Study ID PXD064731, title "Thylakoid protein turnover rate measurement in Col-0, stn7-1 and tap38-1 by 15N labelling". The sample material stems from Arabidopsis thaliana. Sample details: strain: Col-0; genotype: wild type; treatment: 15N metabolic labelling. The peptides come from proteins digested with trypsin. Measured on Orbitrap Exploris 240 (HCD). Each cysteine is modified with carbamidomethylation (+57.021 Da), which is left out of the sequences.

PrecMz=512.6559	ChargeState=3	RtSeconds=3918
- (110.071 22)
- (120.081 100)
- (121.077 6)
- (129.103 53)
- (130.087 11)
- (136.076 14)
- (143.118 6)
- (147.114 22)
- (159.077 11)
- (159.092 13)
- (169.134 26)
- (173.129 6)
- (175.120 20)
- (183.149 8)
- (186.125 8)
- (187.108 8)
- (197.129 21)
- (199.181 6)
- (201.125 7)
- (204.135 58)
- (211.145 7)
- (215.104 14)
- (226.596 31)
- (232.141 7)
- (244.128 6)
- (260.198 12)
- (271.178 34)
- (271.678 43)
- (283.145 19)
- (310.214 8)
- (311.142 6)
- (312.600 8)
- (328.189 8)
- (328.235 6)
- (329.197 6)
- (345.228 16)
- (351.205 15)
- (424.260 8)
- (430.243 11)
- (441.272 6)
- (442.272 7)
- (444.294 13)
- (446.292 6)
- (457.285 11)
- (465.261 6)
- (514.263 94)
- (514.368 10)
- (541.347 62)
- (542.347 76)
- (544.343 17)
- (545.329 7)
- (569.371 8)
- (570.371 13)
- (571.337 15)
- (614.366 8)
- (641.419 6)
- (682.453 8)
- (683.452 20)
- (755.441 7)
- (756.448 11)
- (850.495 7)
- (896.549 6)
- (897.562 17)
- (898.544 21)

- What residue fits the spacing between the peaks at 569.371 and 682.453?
  Peak-to-peak difference 113.082; matches leucine or isoleucine (L/I), residue mass 113.084.

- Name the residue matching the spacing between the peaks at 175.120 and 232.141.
  Measured gap 57.021 versus residue mass 57.021: a match to glycine (G).

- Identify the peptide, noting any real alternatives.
  * IKVDLIVDVPVLGR (prob. 99%)

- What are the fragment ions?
  541.347: y_5, 271.178: y_5 2+, 175.120: y_1, 345.228: y_3, 444.294: y_4, 682.453: b_6, 569.371: b_5, 755.441: y_7, 232.141: y_2, 896.549: b_8